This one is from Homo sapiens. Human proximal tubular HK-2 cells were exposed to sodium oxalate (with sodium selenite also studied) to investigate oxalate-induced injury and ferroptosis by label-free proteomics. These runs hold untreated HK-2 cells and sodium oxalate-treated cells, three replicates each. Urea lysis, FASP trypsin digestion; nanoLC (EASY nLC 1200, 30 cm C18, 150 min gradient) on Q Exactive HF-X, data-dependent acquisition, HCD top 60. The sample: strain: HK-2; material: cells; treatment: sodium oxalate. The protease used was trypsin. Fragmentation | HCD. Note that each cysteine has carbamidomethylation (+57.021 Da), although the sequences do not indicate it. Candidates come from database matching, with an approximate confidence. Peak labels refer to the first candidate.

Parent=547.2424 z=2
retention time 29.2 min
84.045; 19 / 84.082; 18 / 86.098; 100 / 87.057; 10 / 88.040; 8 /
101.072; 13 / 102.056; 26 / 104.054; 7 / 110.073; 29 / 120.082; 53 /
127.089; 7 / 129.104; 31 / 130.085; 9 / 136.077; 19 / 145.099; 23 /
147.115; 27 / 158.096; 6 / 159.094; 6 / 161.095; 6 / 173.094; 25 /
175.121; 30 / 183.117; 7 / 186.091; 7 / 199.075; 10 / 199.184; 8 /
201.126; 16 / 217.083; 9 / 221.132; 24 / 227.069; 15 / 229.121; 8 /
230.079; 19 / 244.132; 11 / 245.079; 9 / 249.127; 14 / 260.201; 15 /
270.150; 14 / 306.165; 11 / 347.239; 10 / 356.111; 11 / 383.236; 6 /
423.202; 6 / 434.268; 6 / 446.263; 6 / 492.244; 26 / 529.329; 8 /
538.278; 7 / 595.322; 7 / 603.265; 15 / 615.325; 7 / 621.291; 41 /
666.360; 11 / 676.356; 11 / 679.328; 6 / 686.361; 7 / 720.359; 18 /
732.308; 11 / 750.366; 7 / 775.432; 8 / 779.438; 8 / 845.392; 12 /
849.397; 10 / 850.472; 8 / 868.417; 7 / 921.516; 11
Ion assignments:
175.121 → y1 +R
306.165 → y2 +M
492.244 → y3 +W
621.291 → y4 +E
720.359 → y5 +V
849.397 → y6 +E
245.079 → b2 +ED
158.096 → y1-NH3
227.069 → b2-H2O
356.111 → b3-H2O
102.056 → a1
217.083 → a2
84.045 → imm(E-H2O)
88.040 → imm(D)
104.054 → imm(M)
159.094 → imm(W)
Suggested sequence: EDEVEWMR (very strong)
Formula: C46H68N12O17S
Calculated monoisotopic mass: 1092.4546 Da
Error: +14.3 ppm
Intensity explained: 26%
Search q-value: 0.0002
Source protein: Small ribosomal subunit protein uS9m (MRPS9, P82933)
Location: 358-365
Protein's organism: Homo sapiens
Order taken from the database: E1-D2